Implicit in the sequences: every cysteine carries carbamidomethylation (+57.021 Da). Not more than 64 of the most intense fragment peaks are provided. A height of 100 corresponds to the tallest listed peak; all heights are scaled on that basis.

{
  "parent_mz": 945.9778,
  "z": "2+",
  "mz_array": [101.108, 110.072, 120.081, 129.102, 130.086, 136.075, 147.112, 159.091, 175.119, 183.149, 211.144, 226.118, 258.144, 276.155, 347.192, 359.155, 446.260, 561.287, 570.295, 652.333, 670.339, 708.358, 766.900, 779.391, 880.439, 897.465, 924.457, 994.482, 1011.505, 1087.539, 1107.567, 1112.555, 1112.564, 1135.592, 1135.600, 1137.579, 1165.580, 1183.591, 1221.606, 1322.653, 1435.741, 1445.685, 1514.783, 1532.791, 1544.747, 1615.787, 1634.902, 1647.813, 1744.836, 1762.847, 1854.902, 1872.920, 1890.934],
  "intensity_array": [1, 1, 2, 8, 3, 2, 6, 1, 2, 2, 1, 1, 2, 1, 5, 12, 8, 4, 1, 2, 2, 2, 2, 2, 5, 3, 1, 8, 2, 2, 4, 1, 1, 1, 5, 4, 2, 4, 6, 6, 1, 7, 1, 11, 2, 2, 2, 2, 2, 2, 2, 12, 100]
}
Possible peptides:
1) KDDPLTNLNTAFDVAEK (very high, 99%)
Modifications: none | Calculated mass: 1889.9371 Da | Precursor mass error: +2.1 ppm | Share of listed intensity explained: 86% | Backbone bonds with an ion: 16 of 16 | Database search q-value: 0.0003 | Protein's organism: Homo sapiens | Observed mass: 1889.941 Da | Residues the ladder does not order: none
Labelled peaks: a1 = 101.108; Imm-F = 120.081; y1-H2O = 129.102; y1-NH3 = 130.086; y1 = 147.112; internal PL-CO = 183.149; internal PL = 211.144; b2-H2O = 226.118; y2-H2O = 258.144; y2 = 276.155; y3 = 347.192; b3 = 359.155; y4 = 446.260; y5 = 561.287; b6-H2O = 652.333; b6 = 670.339; y6 = 708.358; y14^2 = 766.900; y7 = 779.391; y8 = 880.439; b8 = 897.465; y9 = 994.482; b9 = 1011.505; y10 = 1107.567; b10 = 1112.555; b11-H2O = 1165.580; b11 = 1183.591; y11 = 1221.606; y12 = 1322.653; y13 = 1435.741; b13 = 1445.685; y14-H2O = 1514.783; y14 = 1532.791; b14 = 1544.747; b15 = 1615.787; y15 = 1647.813; b16 = 1744.836; y16 = 1762.847; p = 1890.934

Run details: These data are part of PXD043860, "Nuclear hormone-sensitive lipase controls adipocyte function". Species of origin: Homo sapiens. Enzyme: trypsin. MS instrument: Q Exactive. Charge deconvolution was applied to those fragments whose charge was readable.